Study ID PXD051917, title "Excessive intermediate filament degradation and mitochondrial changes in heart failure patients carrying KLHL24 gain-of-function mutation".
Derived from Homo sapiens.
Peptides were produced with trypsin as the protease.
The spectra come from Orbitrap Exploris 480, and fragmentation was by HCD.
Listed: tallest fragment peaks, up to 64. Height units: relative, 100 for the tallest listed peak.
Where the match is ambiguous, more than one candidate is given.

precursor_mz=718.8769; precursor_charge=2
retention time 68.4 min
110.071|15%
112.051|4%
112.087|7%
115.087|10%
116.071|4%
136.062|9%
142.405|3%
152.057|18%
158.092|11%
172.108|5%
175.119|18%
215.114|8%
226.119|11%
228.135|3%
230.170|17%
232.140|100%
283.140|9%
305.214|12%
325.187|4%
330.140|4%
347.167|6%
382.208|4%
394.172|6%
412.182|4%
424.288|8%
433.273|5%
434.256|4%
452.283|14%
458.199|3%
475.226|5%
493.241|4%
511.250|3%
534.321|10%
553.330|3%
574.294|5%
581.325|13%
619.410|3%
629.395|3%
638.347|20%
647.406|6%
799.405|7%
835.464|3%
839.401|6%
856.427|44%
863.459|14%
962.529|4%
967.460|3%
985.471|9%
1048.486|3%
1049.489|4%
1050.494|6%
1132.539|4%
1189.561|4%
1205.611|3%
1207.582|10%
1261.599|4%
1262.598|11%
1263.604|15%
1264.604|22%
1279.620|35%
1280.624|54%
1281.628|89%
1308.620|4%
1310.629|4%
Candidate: (+304.21)-FEGPQVQDGR
Probability correct: 99%
Monoisotopic mass: 1435.7380 Da
Precursor error: +0.8 ppm
Share of listed intensity explained: 48%
Backbone bonds with an ion: 8 of 9
Organism: Homo sapiens
Precursor neutral mass: 1435.739 Da
Order taken from the database: P4-Q5
Peak assignments: 112.09 is immonium R-NH3, 158.09 is y1-NH3, 175.12 is y1, 215.11 is y2-NH3, 226.12 is int PQ, 228.14 is int QV, 232.14 is y2, 283.14 is int GPQ, 305.21 is cleaved tag, 325.19 is int PQV, 330.14 is y3-NH3, 347.17 is y3, 382.21 is int GPQV, 412.18 is int EGPQ, 424.29 is a1, 452.28 is b1, 458.20 is y4-NH3, 475.23 is y4, 493.24 is y9^2, 553.33 is a2, 574.29 is y5, 581.33 is b2, 638.35 is b3, 799.41 is y7, 835.46 is a5, 839.40 is y8-NH3, 856.43 is y8, 863.46 is b5, 962.53 is b6, 967.46 is y9-H2O, 985.47 is y9, 1205.61 is b8